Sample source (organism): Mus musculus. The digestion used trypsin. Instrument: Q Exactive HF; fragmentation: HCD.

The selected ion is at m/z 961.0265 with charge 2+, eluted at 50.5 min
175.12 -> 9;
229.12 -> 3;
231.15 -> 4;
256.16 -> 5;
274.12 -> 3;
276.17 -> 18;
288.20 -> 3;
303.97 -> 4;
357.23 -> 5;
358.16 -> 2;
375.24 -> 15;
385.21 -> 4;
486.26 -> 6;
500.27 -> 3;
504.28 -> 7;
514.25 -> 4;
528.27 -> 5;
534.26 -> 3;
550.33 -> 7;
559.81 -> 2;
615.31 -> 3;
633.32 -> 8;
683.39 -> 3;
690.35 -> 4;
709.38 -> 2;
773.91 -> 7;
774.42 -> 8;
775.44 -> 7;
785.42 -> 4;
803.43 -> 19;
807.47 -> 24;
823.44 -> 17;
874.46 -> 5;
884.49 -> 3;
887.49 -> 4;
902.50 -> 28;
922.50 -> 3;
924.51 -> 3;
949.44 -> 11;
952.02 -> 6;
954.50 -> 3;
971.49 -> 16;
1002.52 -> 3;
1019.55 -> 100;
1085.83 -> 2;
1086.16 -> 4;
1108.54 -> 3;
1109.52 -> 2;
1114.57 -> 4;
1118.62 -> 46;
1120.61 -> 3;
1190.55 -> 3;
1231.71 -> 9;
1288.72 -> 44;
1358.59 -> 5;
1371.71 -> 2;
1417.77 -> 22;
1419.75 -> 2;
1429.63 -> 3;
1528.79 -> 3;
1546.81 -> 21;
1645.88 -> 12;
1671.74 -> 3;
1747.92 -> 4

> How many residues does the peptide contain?
The peptide has 16 residues.

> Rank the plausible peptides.
FKVEEGIVPDKEYVLR (firm)

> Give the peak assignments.
175.12 = y1; 229.12 = VE internal; 276.17 = b2; 288.20 = y2; 357.23 = b3-H2O; 358.16 = VEE internal; 375.24 = b3; 486.26 = KVEE internal; 500.27 = b9^2+; 504.28 = b4; 550.33 = y4; 559.81 = y9^2+; 615.31 = b5-H2O; 633.32 = b5; 690.35 = b6; 709.38 = y12^2+; 773.91 = y13^2+; 775.44 = a7; 785.42 = b7-H2O; 803.43 = b7; 807.47 = y6; 823.44 = y14^2+; 884.49 = b8-H2O; 887.49 = y15^2+; 902.50 = b8; 922.50 = y7; 952.02 = precursor-H2O^2+; 1002.52 = y8-NH3; 1019.55 = y8; 1114.57 = b10; 1118.62 = y9; 1231.71 = y10; 1288.72 = y11; 1371.71 = b12; 1417.77 = y12; 1528.79 = y13-H2O; 1546.81 = y13; 1645.88 = y14